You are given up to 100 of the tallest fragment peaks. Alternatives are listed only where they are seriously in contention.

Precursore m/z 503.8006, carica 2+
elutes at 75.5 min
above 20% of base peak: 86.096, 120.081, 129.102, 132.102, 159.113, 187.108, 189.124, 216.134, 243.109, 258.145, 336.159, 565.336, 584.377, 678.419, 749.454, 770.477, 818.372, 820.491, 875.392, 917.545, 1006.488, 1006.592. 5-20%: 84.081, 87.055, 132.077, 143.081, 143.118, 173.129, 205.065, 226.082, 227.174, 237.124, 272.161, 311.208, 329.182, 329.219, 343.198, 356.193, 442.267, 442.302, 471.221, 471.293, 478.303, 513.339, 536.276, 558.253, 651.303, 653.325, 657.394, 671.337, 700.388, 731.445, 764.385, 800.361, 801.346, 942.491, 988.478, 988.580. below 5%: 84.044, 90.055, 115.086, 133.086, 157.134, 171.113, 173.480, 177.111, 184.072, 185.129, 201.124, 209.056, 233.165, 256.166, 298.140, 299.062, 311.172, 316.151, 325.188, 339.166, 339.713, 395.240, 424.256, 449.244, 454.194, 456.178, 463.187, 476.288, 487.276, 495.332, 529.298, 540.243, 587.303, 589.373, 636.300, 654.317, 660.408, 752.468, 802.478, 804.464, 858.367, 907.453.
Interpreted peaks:
y1	90.055
y2	237.124
y4	478.303
y5	565.336
y6	678.419
y6 2+	339.713
y7	749.454
y8	820.491
b2	187.108
b3	258.145
b4	329.182
b5	442.267
b6	529.298
b7	657.394
b8	770.477
b9	917.545
y6-H2O	660.408
y7-H2O	731.445
y8-H2O	802.478
b4-H2O	311.172
b5-H2O	424.256
b8-H2O	752.468
a2	159.113
parent	1006.592
internal AA-CO	115.086
internal AA	143.081
internal VA-CO	143.118
internal AL-CO	157.134
internal VA	171.113
internal LS-CO	173.129
internal AL	185.129
internal LS	201.124
internal SK	216.134
internal AAL	256.166
internal ALS	272.161
internal LSK-H2O	311.208
internal LSK	329.219
internal AALS	343.198
internal LSKI	442.302
internal SKIF	476.288
imm K-NH3	84.081
imm L/I	86.096
imm F	120.081
Likeliest peptide: SVAALSKIFA (confidence 99%)
Mods: none | Molecular formula: C47H79N11O13 | Mass error: +0.8 ppm | Intensity explained: 57% | Cleavages seen: 8 of 9 | Protein: Solute carrier family 25 member 32 (SLC25A32, Q9H2D1) | Protein positions: 229-238 | Taxon: Homo sapiens | Neutral mass: 1005.587 Da | Residues the ladder does not order: S1-V2
Another precursor seems to contribute: NQLDSLM[Oxidation]GL (2+), giving y1 132.102, y2 189.124, b2 243.109, y3 336.159, b3 356.193, y4 449.244, b4 471.221, y5 536.276, b5 558.253, y6 651.303, b6 671.337, y7 764.385, b7 818.372, b8 875.392

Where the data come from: The sample under study is from Homo sapiens. Recorded for this sample: run type: fraction series; strain: SK-N-MC expressing HLA-A*02:01; material: cells; health: Ewing sarcoma; treatment: untreated; extract: HLA class I peptides (bb7.2 immunoprecipitation); fraction: 10. Protease treatment was omitted before the peptides were measured. Mass spectrometer: Orbitrap Fusion.